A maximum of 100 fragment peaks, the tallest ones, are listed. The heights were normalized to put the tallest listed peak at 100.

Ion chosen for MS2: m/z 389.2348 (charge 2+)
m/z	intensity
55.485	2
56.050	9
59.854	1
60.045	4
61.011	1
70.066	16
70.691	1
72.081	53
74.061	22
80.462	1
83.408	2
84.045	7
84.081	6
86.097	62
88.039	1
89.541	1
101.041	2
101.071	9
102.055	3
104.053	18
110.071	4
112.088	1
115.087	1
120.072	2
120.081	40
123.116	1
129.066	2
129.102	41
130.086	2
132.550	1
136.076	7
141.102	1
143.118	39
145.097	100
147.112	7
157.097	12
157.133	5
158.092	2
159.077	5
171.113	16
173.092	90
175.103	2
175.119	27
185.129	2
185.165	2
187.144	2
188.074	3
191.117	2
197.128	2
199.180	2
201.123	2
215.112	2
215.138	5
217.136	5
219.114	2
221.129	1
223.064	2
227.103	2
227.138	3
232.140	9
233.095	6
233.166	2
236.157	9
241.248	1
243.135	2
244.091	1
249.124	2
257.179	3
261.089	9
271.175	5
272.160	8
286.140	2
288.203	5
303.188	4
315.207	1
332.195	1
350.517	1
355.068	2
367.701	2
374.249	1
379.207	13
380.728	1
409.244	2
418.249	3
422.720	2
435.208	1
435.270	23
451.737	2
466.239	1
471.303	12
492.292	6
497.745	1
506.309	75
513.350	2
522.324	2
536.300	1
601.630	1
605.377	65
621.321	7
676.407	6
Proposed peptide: TAVAFLR
Probability correct: 99%
Chemical formula: C36H60N10O9; Calculated monoisotopic mass: 776.4545 Da; Precursor error: +0.7 ppm; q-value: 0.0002; Residues the ladder does not order: none
Ion assignments: 145.10 is a2, 173.09 is b2, 506.31 is y4, 605.38 is y5, 86.10 is Imm-L/I, 72.08 is Imm-V, 120.08 is Imm-F, 143.12 is int AV-CO, 175.12 is y1, 435.27 is y3, 74.06 is a1, 171.11 is int AV, 272.16 is b3, 676.41 is y6, 288.20 is y2, 271.18 is y2-NH3, 418.25 is y3-NH3, 191.12 is int AF-CO, 219.11 is int AF, 158.09 is y1-NH3, 332.20 is int AFL, 112.09 is Imm-R-NH3

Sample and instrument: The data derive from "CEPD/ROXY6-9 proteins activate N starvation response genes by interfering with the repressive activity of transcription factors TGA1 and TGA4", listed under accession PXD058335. Sample: Arabidopsis thaliana. Experimental condition: strain: Col-0; material: root; treatment: biotin 150 µM, 1 h; extract: streptavidin pull-down of biotinylated proteins. Protease for the digest: trypsin. MS/MS acquired on Q Exactive HF. The peak lists were processed by MaxQuant, which moves fragments of known charge to their 1+ m/z.